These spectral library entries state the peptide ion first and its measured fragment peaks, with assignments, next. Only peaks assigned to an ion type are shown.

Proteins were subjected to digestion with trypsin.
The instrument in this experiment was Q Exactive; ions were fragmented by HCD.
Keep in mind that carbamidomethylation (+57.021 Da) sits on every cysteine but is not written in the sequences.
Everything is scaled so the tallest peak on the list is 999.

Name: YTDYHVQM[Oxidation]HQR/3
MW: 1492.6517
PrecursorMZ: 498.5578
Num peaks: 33
110.071 222 H immonium
136.075 999 Y immonium
158.092 13 y1-NH3
175.118 82 y1
217.080 16 int. TD
237.122 98 a2
247.105 13 b2-H2O
265.118 19 b2
273.132 20 int. YH-CO
286.151 12 y2-NH3
301.129 77 int. YH
303.176 46 y2
400.199 22 int. YHV
407.700 21 y6++
416.156 82 int. DYH
440.235 59 y3
444.234 92 y7-CH4SO++
476.232 116 y7++
515.226 15 int. DYHV
523.269 75 y4-CH4SO
525.764 69 y8-CH4SO++
557.761 57 y8++
583.279 43 y9-CH4SO++
587.270 30 y4
606.758 14 y9-NH3++
615.276 44 y9++
633.801 98 y10-CH4SO++
651.330 171 y5-CH4SO
665.803 56 y10++
715.326 96 y5
750.400 166 y6-CH4SO
814.395 58 y6
887.453 32 y7-CH4SO
Confidence: 0.99

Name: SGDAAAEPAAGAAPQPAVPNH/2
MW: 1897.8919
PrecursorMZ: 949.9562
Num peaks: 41
110.071 82 H immonium
143.081 124 int. AA
156.077 325 y1
169.097 106 int. PA
201.087 90 int. AE
212.102 57 int. PN
214.119 87 int. AAA
226.119 221 int. PQ
240.134 68 int. PAA
258.108 61 int. DAA
260.087 182 b3
268.165 75 int. PAV
270.118 62 y2
297.156 65 int. APQ
298.141 58 int. AEP
313.114 154 b4-H2O
315.130 64 int. GDAA
331.121 217 b4
343.159 58 int. AAAE
349.162 115 y3-H2O
350.145 148 y3-NH3
367.172 999 y3
374.167 60 a5
384.150 342 b5-H2O
394.207 130 int. APQP
402.161 275 b5
439.229 240 int. PAAGAA
455.189 233 b6-H2O
466.241 107 y4
473.198 242 b6
493.276 290 int. PQPAV
584.229 174 b7-H2O
602.241 204 b7
634.330 500 y6
649.333 59 y14++
842.405 48 y8-NH3
859.441 417 y8
930.471 145 y9
1058.537 191 y11
1129.571 102 y12
1297.662 713 y14
Confidence: 0.99

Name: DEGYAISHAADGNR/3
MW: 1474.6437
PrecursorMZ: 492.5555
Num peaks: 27
110.071 309 H immonium
112.087 88 R-NH3 immonium
136.075 461 Y immonium
157.134 122 int. AI-CO
173.128 144 int. IS-CO
175.119 330 y1
185.129 81 int. AI
187.071 121 int. EG
193.097 231 int. GY-CO
201.123 87 int. IS
217.081 999 a2
221.091 345 int. GY
225.098 210 int. SH
245.076 407 b2
292.129 374 int. GYA
302.097 135 b3
346.183 511 y3
370.674 353 y7++
414.190 362 y8++
461.211 95 y4
470.730 97 y9++
506.250 183 y10++
532.245 317 y5
603.283 564 y6
616.289 117 y12++
827.374 544 y8
940.449 73 y9
Confidence: 0.99

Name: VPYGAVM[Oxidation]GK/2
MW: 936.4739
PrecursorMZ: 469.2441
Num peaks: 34
129.102 296 y1-H2O
130.086 68 y1-NH3
136.075 348 Y immonium
143.117 95 int. AV-CO
147.113 102 y1
169.133 381 a2
171.112 34 int. AV
197.128 277 b2
204.134 105 y2
228.133 57 int. GAV
233.128 898 int. PY-CO
247.111 44 int. VM[Oxidation]
261.123 250 int. PY
287.169 150 y3-CH4SO
292.127 36 int. YGA
318.145 86 int. PYG
351.169 317 y3
371.181 37 y7++
375.169 53 int. GAVM[Oxidation]
386.240 50 y4-CH4SO
387.710 369 y8-CH4SO++
389.180 68 int. PYGA
419.708 837 y8++
450.236 106 y4
457.275 37 y5-CH4SO
460.252 42 a5
488.248 63 b5
514.297 495 y6-CH4SO
521.272 94 y5
578.296 999 y6
677.360 565 y7-CH4SO
741.358 765 y7
774.413 149 y8-CH4SO
838.406 141 y8
Confidence: 0.99